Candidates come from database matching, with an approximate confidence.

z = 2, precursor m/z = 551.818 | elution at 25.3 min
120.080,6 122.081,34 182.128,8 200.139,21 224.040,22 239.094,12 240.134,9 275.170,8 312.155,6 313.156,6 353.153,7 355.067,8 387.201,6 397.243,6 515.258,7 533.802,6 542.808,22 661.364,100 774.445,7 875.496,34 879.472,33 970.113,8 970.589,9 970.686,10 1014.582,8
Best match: QVTLPAAFQK
Confidence: high
Lower-ranked matches: none
Modifications: none
Monoisotopic mass: 1101.6182 Da
Intensity explained: 56%
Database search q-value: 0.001
Species: Spironucleus salmonicida
Measured neutral mass: 1101.621 Da
Order taken from the database: Q1-V2, P5-F8, Q9-K10
Peak labels: 120.080 (imm. F) | 200.139 (a2) | 240.134 (internal-PAA) | 275.170 (y2) | 312.155 (b3-NH3) | 387.201 (internal-PAAF) | 515.258 (internal-PAAFQ) | 542.808 (p-H2O++) | 661.364 (y6) | 774.445 (y7) | 875.496 (y8)

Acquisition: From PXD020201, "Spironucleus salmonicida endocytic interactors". Sampled organism(s): Spironucleus salmonicida. The study looks at the endocytic system of Giardia lamblia and related metamonads, including clathrin heavy chain (CHC) and light chain across lineages. For Spironucleus salmonicida, HA-tagged CHC interactors were identified by native (non-cross-linked) co-immunoprecipitation, with co-IPs from non-transgenic wild-type parasites as controls. Recorded for this sample: extract: native anti-HA co-immunoprecipitation eluate. Cleavage enzyme: trypsin. These spectra were measured on Orbitrap Fusion Lumos.